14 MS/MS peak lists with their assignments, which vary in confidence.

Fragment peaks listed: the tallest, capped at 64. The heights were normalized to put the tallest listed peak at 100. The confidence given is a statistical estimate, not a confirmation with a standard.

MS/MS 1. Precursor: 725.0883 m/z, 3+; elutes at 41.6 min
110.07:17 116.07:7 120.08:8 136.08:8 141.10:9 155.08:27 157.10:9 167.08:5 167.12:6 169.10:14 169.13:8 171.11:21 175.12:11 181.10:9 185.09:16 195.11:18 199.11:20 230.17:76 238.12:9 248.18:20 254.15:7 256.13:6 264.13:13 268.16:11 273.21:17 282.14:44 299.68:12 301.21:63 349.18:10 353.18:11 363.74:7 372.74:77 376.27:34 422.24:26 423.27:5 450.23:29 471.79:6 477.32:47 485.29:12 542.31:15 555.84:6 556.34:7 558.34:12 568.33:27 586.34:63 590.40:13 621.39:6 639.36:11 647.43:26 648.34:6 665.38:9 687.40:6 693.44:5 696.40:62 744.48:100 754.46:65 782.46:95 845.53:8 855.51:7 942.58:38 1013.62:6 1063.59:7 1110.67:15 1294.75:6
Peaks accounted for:
141.10 → PA-CO internal
155.08 → PG internal
157.10 → PS-CO internal
167.08 → PS-H2O internal
167.12 → PP-CO internal
169.10 → PA internal
171.11 → GL internal
181.10 → TP-H2O internal
185.09 → PS internal
195.11 → PP internal
199.11 → TP internal
230.17 → intact tag
238.12 → SPA-H2O internal
256.13 → SPA internal
264.13 → PPS-H2O internal
268.16 → PGL internal
273.21 → a1
282.14 → PPS internal
301.21 → b1
353.18 → PSPA internal
363.74 → y5-H2O(2+)
372.74 → y5(2+)
376.27 → y1
423.27 → y6(2+)
450.23 → PPSPA internal
471.79 → y7(2+)
477.32 → y2
485.29 → b3
555.84 → y9(2+)
556.34 → y9(2+) iso1
558.34 → a4
568.33 → b4-H2O
586.34 → b4
590.40 → y3
639.36 → y11-NH3(2+)
647.43 → y4
665.38 → b5-H2O
687.40 → y12-H2O(2+)
696.40 → y12(2+)
744.48 → y5
754.46 → a6
782.46 → b6
845.53 → y6
942.58 → y7
1013.62 → y8
1063.59 → b9
1110.67 → y9
1294.75 → y11
Leading candidate: [TMT6plex]-APSTPVPPSPAPTPGLTK[TMT6plex] (near certain, 99%)
Bond coverage: 14 of 17
Source protein: Microspherule protein 1 (Mcrs1, Q99L90)
Protein positions: 100-117

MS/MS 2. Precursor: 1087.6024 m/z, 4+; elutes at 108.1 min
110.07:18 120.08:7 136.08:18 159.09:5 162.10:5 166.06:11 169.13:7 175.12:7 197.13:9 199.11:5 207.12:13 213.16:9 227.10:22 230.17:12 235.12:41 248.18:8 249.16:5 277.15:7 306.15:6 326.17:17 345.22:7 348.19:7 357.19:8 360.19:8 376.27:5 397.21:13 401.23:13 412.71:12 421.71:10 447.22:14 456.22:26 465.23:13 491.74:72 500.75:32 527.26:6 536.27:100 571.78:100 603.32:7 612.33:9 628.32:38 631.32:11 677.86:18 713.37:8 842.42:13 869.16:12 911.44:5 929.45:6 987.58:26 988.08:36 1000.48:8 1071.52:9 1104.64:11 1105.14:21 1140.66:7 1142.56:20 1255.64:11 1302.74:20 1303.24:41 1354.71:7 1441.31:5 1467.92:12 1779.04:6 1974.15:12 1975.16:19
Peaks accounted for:
110.07 → H immonium
120.08 → F immonium
136.08 → Y immonium
175.12 → y1
230.17 → intact tag
306.15 → APH internal
326.17 → PEV internal
345.22 → y3
360.19 → PVY internal
397.21 → PEVA internal
401.23 → b2
612.33 → b4
631.32 → PEVAPH internal
713.37 → b5
842.42 → b6
911.44 → b7-H2O
929.45 → b7
987.58 → y15(2+)
988.08 → y15(2+) iso1
1000.48 → b8
1071.52 → b9
1104.64 → y17(2+)
1105.14 → y17(2+) iso1
1142.56 → b10
1255.64 → b11
1302.74 → y21(2+)
1303.24 → y21(2+) iso1
1354.71 → b12
1974.15 → y15
1975.16 → y15 iso1
Leading candidate: [TMT6plex]-GNPNTESAAALVIYLPEVAPHPVYFPALEK[TMT6plex]ILELGR (very likely, 90%)
Bond coverage: 15 of 35

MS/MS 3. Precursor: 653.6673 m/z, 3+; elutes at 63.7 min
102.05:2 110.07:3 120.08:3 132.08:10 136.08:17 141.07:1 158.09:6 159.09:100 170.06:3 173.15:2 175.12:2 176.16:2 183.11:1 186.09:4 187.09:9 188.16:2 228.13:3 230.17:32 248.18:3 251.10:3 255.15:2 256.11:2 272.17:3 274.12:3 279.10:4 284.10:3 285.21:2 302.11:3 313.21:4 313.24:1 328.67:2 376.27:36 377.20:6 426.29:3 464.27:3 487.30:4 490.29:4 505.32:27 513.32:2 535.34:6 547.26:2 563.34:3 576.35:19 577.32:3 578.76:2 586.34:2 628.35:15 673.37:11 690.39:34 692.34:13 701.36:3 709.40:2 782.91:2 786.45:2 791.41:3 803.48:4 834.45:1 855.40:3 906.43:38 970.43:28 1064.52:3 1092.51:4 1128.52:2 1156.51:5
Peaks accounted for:
102.05 → E immonium
136.08 → Y immonium
158.09 → NA-CO internal
159.09 → W immonium
186.09 → NA internal
228.13 → IN internal
230.17 → intact tag
251.10 → DY-CO internal
274.12 → DW-CO internal
279.10 → DY internal
302.11 → DW internal
376.27 → y1
377.20 → b1
426.29 → b2-CH4SO
487.30 → y2-H2O
490.29 → b2
505.32 → y2
513.32 → b3-CH4SO
576.35 → y3
577.32 → b3
628.35 → b4-CH4SO
673.37 → y4-NH3
690.39 → y4
692.34 → b4
786.45 → y5-NH3
791.41 → b5-CH4SO
803.48 → y5
855.40 → b5
906.43 → b6-CH4SO
970.43 → b6
1092.51 → b7-CH4SO
1128.52 → a7
1156.51 → b7
Leading candidate: [TMT6plex]-M[Oxidation]LSDYDWINAEK[TMT6plex] (near certain, 99%)
Bond coverage: 11 of 11
Source protein: Structural maintenance of chromosomes protein 2 (Smc2, Q8CG48)
Protein positions: 934-945

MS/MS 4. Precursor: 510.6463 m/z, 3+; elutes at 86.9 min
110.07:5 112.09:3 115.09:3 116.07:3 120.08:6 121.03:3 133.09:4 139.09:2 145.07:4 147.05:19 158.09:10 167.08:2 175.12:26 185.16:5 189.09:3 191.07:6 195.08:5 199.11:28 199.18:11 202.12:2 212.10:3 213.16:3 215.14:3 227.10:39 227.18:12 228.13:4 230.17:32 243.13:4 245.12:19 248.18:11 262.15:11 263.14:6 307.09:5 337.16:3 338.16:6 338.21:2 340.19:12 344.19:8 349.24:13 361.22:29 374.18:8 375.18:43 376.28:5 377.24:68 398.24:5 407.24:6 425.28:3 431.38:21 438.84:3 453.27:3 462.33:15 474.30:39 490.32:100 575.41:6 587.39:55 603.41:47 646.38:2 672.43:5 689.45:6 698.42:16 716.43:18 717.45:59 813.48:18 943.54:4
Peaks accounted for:
112.09 → R-NH3 immonium
120.08 → F immonium
158.09 → y1-NH3
175.12 → y1
185.16 → IV-CO internal
199.11 → PE-CO internal
199.18 → LI-CO internal
212.10 → NP internal
213.16 → IV internal
215.14 → EL-CO internal
227.10 → PE internal
227.18 → LI internal
228.13 → IN internal
230.17 → intact tag
243.13 → EL internal
245.12 → y2-NH3
262.15 → y2
340.19 → PEL internal
344.19 → y3-NH3
349.24 → a1
361.22 → y3
377.24 → b1
398.24 → y7-H2O(2+)
407.24 → y7(2+)
453.27 → PELI internal
462.33 → a2
474.30 → y4
490.32 → b2
575.41 → a3
587.39 → y5
603.41 → b3
689.45 → a4
698.42 → y6-H2O
716.43 → y6
717.45 → b4
813.48 → y7
943.54 → b6
Leading candidate: [TMT6plex]-FLINPELIVSR (near certain, 99%)
Bond coverage: 10 of 10
Source protein: Poly(ADP-ribose) glycohydrolase (Parg, O88622)
Protein positions: 752-762

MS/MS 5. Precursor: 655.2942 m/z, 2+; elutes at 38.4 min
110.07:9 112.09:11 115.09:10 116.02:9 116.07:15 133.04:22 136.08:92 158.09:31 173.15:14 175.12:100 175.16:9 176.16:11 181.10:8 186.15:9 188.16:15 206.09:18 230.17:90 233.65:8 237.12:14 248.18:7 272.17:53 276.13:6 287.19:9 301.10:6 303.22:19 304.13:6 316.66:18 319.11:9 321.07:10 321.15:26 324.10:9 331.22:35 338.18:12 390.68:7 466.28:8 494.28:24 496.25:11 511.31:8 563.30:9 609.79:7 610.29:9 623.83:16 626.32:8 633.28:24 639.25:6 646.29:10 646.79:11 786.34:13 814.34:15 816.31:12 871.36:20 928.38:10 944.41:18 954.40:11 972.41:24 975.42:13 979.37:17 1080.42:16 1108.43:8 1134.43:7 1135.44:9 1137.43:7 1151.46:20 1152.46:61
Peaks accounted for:
112.09 → R-NH3 immonium
133.04 → C(cam) immonium
136.08 → Y immonium
158.09 → y1-NH3
175.12 → y1
230.17 → intact tag
301.10 → C[Carbamidomethyl]GT-H2O internal
303.22 → a1
319.11 → C[Carbamidomethyl]GT internal
321.07 → C[Carbamidomethyl]C[Carbamidomethyl] internal
321.15 → y2-NH3
324.10 → YC[Carbamidomethyl] internal
331.22 → b1
338.18 → y2
466.28 → a2
494.28 → b2
496.25 → y4
626.32 → a3
639.25 → y5-NH3
646.29 → precursor-H2O(2+)
646.79 → precursor-NH3(2+)
786.34 → a4
814.34 → b4
816.31 → y6
871.36 → b5
944.41 → a6
954.40 → b6-H2O
972.41 → b6
979.37 → y7
Leading candidate: [TMT6plex]-TYC[Carbamidomethyl]C[Carbamidomethyl]GTYR (near certain, 99%)
Bond coverage: 6 of 7
Source protein: Lysine-specific demethylase 9 (Rsbn1, Q80T69)
Protein positions: 463-470

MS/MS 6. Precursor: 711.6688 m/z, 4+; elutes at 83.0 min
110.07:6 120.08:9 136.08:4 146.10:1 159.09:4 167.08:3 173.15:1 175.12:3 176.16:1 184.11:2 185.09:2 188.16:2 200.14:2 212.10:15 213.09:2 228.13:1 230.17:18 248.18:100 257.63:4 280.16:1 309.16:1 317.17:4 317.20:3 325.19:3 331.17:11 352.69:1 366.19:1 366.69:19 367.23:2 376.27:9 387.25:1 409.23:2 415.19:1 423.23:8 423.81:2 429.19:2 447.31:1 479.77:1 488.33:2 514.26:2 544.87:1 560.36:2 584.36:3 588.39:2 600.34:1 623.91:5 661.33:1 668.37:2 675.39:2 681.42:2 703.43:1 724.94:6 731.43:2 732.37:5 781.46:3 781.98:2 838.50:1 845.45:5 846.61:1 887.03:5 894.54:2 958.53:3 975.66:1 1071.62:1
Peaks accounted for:
110.07 → H immonium
120.08 → F immonium
230.17 → intact tag
257.63 → b2(2+)
325.19 → LPN internal
331.17 → b3(2+)
366.69 → b4(2+)
367.23 → b1
376.27 → y1
423.23 → b5(2+)
423.81 → y3(2+)
479.77 → b6(2+)
488.33 → y4(2+)
514.26 → b2
544.87 → y5(2+)
588.39 → y6(2+)
623.91 → y7(2+)
661.33 → b3
668.37 → b4-CH4SO
681.42 → y8(2+)
724.94 → y9(2+)
732.37 → b4
781.46 → b5-CH4SO
838.50 → y11(2+)
845.45 → b5
846.61 → y3
887.03 → y12(2+)
894.54 → b6-CH4SO
958.53 → b6
975.66 → y4
1071.62 → b7
Leading candidate: [TMT6plex]-HM[Oxidation]FALLLPNISDASIELK[TMT6plex]K[TMT6plex] (near certain, 99%)
Bond coverage: 16 of 18
Source protein: Interferon gamma inducible protein 47 (Ifi47, Q99M59)
Protein positions: 262-280

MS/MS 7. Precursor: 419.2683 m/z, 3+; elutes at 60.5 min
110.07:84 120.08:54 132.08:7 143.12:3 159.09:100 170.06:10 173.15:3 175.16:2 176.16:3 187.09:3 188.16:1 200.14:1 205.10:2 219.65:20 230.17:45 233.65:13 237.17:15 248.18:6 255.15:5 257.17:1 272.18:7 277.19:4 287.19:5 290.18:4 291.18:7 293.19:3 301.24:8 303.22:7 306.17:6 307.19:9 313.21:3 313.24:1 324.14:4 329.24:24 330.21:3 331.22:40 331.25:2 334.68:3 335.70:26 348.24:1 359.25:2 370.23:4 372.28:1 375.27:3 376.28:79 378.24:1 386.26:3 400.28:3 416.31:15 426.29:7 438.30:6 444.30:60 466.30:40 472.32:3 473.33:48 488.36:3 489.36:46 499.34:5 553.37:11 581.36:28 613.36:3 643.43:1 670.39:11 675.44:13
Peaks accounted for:
110.07 → H immonium
120.08 → F immonium
205.10 → FG internal
230.17 → intact tag
233.65 → b2(2+)
237.17 → y2(2+)
301.24 → a1
307.19 → b3(2+)
329.24 → b1
335.70 → b4(2+)
359.25 → y1-NH3
376.28 → y1
438.30 → a2
466.30 → b2
473.33 → y2
613.36 → b3
643.43 → y4
670.39 → b4
Leading candidate: [TMT6plex]-VHFGLPK[TMT6plex] (near certain, 99%)
Bond coverage: 6 of 6
Source protein: Activating signal cointegrator 1 complex subunit 3 (Ascc3, E9PZJ8)
Protein positions: 2090-2096

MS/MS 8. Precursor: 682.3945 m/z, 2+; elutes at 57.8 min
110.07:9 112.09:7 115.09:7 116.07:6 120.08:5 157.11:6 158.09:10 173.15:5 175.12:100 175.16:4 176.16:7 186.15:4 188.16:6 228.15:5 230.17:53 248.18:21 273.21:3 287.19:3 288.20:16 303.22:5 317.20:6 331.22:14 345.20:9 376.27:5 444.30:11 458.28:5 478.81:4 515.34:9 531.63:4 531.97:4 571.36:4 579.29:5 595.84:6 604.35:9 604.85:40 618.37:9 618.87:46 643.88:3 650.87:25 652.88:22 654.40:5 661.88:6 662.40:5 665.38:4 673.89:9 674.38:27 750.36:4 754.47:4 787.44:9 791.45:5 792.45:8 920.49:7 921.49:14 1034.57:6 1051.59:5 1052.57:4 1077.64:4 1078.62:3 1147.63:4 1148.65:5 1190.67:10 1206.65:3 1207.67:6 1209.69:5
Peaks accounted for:
112.09 → R-NH3 immonium
120.08 → F immonium
157.11 → y1-H2O
158.09 → y1-NH3
175.12 → y1
230.17 → intact tag
303.22 → a1
331.22 → b1
444.30 → b2
515.34 → b3
662.40 → b4
791.45 → b5
920.49 → b6
Leading candidate: [TMT6plex]-TLAFEELRR (toss-up, 55%); or [TMT6plex]-TLAFGVEELR (long shot, 30%); or [TMT6plex]-TLAFEERLR (long shot, 15%)

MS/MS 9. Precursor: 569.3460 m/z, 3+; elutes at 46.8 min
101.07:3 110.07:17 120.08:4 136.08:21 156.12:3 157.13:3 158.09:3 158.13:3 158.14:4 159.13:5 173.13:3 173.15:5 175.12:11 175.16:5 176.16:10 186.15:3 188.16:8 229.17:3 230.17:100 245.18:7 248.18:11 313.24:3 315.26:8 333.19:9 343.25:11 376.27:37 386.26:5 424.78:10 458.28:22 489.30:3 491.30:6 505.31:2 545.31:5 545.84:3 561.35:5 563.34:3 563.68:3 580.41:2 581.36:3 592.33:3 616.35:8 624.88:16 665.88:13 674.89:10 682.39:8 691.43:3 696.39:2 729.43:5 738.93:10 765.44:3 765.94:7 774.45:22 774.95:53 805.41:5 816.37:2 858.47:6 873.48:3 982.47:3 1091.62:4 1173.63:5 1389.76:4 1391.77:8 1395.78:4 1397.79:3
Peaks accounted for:
230.17 → intact tag
315.26 → a1
343.25 → b1
376.27 → y1
424.78 → y3(2+)
458.28 → b2
489.30 → y4(2+)
491.30 → y2
545.31 → b3
545.84 → y5(2+)
563.34 → precursor-H2O(3+)
563.68 → precursor-NH3(3+)
581.36 → y6(2+)
616.35 → b4
624.88 → y7(2+)
665.88 → b8(2+)
682.39 → y8(2+)
729.43 → b5
858.47 → b6
Leading candidate: [TMT6plex]-LDSALEK[TMT6plex]DK[TMT6plex] (near certain, 99%)
Bond coverage: 8 of 8
Source protein: Mitochondrial inner membrane m-AAA protease component AFG3L2 (Afg3l2, Q8JZQ2)
Protein positions: 495-503

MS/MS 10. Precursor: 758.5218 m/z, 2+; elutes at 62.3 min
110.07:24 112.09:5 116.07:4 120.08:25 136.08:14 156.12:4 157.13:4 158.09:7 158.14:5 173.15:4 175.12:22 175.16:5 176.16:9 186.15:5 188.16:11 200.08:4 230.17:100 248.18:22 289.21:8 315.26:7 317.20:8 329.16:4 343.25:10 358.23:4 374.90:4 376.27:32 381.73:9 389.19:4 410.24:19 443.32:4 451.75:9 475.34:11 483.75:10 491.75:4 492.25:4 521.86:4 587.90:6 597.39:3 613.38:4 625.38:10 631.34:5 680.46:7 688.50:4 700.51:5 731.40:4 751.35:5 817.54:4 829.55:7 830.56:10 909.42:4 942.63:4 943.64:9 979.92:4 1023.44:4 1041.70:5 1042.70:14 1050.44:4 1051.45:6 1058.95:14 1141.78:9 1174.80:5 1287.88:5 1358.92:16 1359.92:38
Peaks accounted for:
230.17 → intact tag
315.26 → a1
343.25 → b1
376.27 → y1
475.34 → y2
700.51 → b2
829.55 → b3
942.63 → b4
1041.70 → b5
Leading candidate: [TMT6plex]-IK[TMT6plex]ELVVK[TMT6plex] (very likely, 90%)
Bond coverage: 6 of 6
Source protein: ATP-dependent 6-phosphofructokinase, platelet type (Pfkp, Q9WUA3)
Protein positions: 287-293

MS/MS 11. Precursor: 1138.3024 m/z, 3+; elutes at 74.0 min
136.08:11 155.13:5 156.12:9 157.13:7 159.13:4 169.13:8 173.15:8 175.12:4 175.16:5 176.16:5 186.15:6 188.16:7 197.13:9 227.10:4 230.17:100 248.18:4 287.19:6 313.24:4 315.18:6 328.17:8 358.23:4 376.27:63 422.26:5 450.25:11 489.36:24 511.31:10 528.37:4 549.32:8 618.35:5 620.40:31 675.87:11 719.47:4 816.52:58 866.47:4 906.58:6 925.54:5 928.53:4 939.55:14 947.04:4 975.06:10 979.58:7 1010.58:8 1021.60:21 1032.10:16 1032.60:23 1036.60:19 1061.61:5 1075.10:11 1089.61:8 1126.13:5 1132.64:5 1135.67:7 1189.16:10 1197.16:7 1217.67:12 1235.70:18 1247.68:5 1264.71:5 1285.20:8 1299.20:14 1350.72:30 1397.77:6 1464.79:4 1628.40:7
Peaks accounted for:
136.08 → Y immonium
169.13 → PV-CO internal
197.13 → PV internal
230.17 → intact tag
287.19 → b1
328.17 → PVM internal
376.27 → y1
422.26 → a2
450.25 → b2
489.36 → y2
511.31 → b5(2+)
528.37 → GLK[TMT6plex] internal
549.32 → b3
618.35 → b7(2+)
620.40 → y3
675.87 → b8(2+)
719.47 → y4
816.52 → y5
906.58 → b4
939.55 → b11(2+)
947.04 → y13(2+)
975.06 → b12(2+)
979.58 → y6
1010.58 → b13(2+)
1021.60 → b5
1032.10 → y15(2+)
1032.60 → y15(2+) iso1
1036.60 → y7
1075.10 → b14(2+)
1089.61 → y16(2+)
1132.64 → precursor-NH3(3+)
1135.67 → y8
1189.16 → b16(2+)
1217.67 → b17(2+)
1235.70 → b7
1247.68 → y9-NH3
1264.71 → y9
1299.20 → b18(2+)
1350.72 → b8
1464.79 → y11
Leading candidate: [TMT6plex]-GYVK[TMT6plex]DVDDGLK[TMT6plex]AAEEVGYPVMIK[TMT6plex] (near certain, 99%)
Bond coverage: 20 of 22
Source protein: Acetyl-CoA carboxylase 1 (Acaca, Q5SWU9)
Protein positions: 288-310

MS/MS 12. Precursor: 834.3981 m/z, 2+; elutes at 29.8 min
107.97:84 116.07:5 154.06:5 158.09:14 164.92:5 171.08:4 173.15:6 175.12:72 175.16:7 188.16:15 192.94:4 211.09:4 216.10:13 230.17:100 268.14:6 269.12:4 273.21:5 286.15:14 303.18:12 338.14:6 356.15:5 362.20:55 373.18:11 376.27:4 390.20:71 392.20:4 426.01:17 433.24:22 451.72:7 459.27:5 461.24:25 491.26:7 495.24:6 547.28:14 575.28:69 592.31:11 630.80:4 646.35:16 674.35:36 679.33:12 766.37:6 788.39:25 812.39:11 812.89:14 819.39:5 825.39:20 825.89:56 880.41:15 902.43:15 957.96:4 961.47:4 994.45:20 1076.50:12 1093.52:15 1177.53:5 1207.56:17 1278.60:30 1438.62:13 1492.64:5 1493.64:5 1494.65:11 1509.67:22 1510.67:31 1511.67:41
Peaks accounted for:
158.09 → y1-NH3
175.12 → y1
216.10 → SQ internal
230.17 → intact tag
286.15 → y2-NH3
303.18 → y2
362.20 → a1
373.18 → y3-NH3
390.20 → b1
433.24 → a2
461.24 → b2
491.26 → y4
547.28 → a3
575.28 → b3
592.31 → y5
630.80 → y12-H2O(2+)
646.35 → a4
674.35 → b4
679.33 → y6
766.37 → y7
788.39 → b5
825.39 → precursor-H2O(2+)
825.89 → precursor-NH3(2+)
880.41 → y8
902.43 → b6
994.45 → y9
1076.50 → b8
1093.52 → y10
1177.53 → b9
1207.56 → y11
1278.60 → b10
Leading candidate: [TMT6plex]-C[Carbamidomethyl]ANVNNSSTTSQR (near certain, 99%)
Bond coverage: 12 of 12
Source protein: DENN domain-containing protein 4C (Dennd4c, A6H8H2)
Protein positions: 126-138

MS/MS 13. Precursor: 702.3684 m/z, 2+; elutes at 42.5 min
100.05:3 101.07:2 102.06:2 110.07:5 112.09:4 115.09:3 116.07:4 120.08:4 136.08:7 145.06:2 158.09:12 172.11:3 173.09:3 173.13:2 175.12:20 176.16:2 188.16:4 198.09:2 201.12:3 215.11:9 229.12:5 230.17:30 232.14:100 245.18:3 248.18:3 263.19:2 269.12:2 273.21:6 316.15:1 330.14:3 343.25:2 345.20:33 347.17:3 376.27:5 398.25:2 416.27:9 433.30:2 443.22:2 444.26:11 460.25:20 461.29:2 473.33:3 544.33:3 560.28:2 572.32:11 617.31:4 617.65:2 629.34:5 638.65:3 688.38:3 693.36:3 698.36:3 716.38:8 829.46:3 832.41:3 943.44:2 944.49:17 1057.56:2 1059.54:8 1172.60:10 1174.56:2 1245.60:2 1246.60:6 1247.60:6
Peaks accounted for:
101.07 → Q immonium
112.09 → R-NH3 immonium
145.06 → GS internal
158.09 → y1-NH3
173.13 → SL-CO internal
175.12 → y1
201.12 → SL internal
215.11 → y2-NH3
229.12 → LD internal
230.17 → intact tag
232.14 → y2
316.15 → SLD internal
330.14 → y3-NH3
345.20 → b1
347.17 → y3
416.27 → a2
443.22 → y4-NH3
444.26 → b2
460.25 → y4
544.33 → a3
572.32 → b3
629.34 → b4
688.38 → a5
693.36 → precursor-H2O(2+)
698.36 → b5-H2O
716.38 → b5
829.46 → b6
832.41 → y8
943.44 → y9-NH3
944.49 → b7
1059.54 → y10
1172.60 → b9
Leading candidate: [TMT6plex]-DVQGSLDLDGR (near certain, 99%)
Bond coverage: 10 of 10

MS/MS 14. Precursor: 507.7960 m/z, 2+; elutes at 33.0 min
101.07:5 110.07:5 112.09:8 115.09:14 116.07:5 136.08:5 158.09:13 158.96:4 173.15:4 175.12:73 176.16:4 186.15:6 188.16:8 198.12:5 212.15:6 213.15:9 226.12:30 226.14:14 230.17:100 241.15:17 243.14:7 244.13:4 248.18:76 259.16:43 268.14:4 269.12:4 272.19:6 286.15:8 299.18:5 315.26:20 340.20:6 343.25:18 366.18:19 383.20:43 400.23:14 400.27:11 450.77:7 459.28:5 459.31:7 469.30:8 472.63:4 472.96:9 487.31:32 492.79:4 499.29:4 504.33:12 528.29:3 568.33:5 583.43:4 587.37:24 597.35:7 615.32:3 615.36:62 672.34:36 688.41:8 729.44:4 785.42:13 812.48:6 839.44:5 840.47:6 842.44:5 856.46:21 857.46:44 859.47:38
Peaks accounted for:
101.07 → Q immonium
112.09 → R-NH3 immonium
158.09 → y1-NH3
175.12 → y1
230.17 → intact tag
286.15 → y2-NH3
315.26 → a1
343.25 → b1
383.20 → y3-NH3
400.23 → y3
400.27 → b2
459.31 → a3
469.30 → b3-H2O
487.31 → b3
499.29 → precursor-NH3(2+)
528.29 → y4
587.37 → a4
597.35 → b4-H2O
615.32 → y5
615.36 → b4
672.34 → y6
812.48 → a6
840.47 → b6
Leading candidate: [TMT6plex]-IGSQPQR (near certain, 99%)
Bond coverage: 5 of 6
Source protein: Rap guanine nucleotide exchange factor (GEF) 6 (Rapgef6, Q5NCJ1)
Protein positions: 1578-1584

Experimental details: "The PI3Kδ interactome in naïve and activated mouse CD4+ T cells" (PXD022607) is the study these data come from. Sample origin: Mus musculus. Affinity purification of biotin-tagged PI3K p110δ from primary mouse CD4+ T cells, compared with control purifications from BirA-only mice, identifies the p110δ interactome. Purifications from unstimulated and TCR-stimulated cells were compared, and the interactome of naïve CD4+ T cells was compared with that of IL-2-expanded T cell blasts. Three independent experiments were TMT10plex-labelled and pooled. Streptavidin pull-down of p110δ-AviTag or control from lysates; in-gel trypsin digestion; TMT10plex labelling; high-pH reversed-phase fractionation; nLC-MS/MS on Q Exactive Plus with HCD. The sample: material: CD4+ T cell blasts; extract: streptavidin affinity purification; mixed: p110δ-AviTag vs control pull-down, unstimulated vs TCR-stimulated. The proteins were cleaved with trypsin. Instrument: Q Exactive Plus, HCD.